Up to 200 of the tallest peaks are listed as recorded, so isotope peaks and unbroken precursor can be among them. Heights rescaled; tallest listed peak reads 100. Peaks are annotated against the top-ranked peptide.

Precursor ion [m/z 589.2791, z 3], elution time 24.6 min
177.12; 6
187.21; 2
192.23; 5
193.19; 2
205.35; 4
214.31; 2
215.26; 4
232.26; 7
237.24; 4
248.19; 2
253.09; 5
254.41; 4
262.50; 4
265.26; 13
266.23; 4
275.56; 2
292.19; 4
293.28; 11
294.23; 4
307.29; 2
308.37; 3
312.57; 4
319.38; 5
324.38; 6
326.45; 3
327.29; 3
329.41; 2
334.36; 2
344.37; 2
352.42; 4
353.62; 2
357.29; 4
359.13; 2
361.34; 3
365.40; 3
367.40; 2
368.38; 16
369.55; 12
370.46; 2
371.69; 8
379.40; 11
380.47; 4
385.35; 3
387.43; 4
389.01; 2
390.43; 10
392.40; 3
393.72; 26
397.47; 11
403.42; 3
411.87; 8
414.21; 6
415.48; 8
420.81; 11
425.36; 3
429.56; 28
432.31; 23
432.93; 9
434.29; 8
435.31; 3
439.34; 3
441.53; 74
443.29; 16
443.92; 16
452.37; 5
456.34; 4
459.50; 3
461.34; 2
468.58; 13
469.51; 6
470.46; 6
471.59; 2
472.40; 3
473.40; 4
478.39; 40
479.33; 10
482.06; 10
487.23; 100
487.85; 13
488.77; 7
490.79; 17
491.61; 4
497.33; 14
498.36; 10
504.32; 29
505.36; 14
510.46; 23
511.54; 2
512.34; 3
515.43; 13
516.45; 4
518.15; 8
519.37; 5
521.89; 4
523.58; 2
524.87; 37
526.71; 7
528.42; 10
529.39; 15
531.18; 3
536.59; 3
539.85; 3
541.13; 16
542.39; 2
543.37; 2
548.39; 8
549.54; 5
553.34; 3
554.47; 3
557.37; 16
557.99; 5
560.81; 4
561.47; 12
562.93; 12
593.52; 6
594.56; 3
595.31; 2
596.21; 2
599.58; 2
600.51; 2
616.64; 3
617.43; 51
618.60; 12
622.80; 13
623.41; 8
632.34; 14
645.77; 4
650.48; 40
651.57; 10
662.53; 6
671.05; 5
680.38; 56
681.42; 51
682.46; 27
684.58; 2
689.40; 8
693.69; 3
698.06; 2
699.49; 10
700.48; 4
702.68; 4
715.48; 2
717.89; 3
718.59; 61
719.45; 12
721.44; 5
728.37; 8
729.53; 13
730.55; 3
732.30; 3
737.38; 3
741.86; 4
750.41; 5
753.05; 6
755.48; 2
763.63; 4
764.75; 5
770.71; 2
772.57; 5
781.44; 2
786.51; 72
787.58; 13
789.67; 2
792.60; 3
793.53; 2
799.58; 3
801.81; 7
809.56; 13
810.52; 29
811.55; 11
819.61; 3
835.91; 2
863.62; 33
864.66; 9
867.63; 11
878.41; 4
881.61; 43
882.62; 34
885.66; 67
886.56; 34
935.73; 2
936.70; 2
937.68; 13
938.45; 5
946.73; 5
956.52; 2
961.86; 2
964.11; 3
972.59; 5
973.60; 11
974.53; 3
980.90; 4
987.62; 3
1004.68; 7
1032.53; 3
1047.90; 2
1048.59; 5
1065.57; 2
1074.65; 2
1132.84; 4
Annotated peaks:
y7++ 441.53
b7 786.51
b8 885.66
y6 718.59
y5 617.43
y7 881.61
b9++ 524.87
b8 isotope 886.56
y4 504.32
b14++ 810.52
b7++ 393.72
y8++ 490.79
b4 557.37
b8++ 443.29
b6 729.53
b7 isotope 787.58
y5 isotope 618.60
y6 isotope 719.45
y3 390.43
b9 1048.59
b6 isotope 730.55
Leading candidate: (cam)-LRTEGDGVYTLNNEK - 0.50; alternatively LRTE(cam)GDGVYTLNNEK - 0.15; alternatively LRTEGD(cam)GVYTLNNEK - 0.10
Positional isomers that this scan does not fully resolve.

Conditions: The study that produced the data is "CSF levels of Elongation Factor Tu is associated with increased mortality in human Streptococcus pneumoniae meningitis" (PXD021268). Sample from Homo sapiens. Protease for the digest: trypsin. These are CID spectra acquired on LTQ Orbitrap. Fragments were measured at unit resolution, so match them within 0.5 m/z.